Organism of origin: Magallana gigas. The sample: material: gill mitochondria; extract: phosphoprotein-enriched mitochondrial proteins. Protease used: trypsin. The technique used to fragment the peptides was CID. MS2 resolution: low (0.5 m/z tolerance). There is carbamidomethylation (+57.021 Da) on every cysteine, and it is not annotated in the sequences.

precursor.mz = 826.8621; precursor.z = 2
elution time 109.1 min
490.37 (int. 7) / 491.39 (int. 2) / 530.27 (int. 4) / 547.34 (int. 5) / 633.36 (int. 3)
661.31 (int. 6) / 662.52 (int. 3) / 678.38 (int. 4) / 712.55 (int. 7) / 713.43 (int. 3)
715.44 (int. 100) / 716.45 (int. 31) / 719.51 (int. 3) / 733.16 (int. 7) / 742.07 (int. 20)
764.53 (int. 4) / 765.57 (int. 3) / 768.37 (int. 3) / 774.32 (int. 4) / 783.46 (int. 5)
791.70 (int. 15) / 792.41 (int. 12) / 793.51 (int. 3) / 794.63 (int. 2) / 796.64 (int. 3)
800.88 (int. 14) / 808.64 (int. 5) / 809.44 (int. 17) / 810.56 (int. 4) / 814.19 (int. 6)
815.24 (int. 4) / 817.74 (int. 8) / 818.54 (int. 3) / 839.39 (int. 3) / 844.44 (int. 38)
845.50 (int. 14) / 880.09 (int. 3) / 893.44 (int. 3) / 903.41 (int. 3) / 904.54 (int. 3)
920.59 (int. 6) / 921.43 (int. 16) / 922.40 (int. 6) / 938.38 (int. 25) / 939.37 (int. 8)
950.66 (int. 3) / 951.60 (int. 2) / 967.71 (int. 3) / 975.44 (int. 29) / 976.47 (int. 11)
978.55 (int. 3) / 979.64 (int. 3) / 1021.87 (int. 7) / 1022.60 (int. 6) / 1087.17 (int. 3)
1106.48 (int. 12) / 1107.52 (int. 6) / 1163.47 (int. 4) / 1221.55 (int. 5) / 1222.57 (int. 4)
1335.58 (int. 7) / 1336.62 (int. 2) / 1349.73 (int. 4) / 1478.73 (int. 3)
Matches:
* VAFNDMMEPQWER | firm
Chemical formula: C72H105N19O22S2; Calculated monoisotopic mass: 1651.7123 Da; Error: -1.6 ppm; Bonds covered: 10 of 12; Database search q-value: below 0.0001
Assignments:
- y3, 490.37
- y5, 715.44
- y6, 844.44
- y7, 975.44
- y8, 1106.48
- y9, 1221.55
- y10, 1335.58
- y11++, 742.07
- b5, 547.34
- b6, 678.38
- b7, 809.44
- b8, 938.38
- b10, 1163.47
- b11, 1349.73
- b12, 1478.73
- b5-NH3, 530.27
- b6-NH3, 661.31
- b7-NH3, 792.41
- b8-NH3, 921.43
- precursor-H2O++, 817.74
- y3 13C, 491.39
- y5 13C, 716.45
- b7-NH3 13C, 793.51
- b7 13C, 810.56
- y6 13C, 845.50
- b8-NH3 13C, 922.40
- b8 13C, 939.37
- y7 13C, 976.47
- y8 13C, 1107.52
- y9 13C, 1222.57
- y10 13C, 1336.62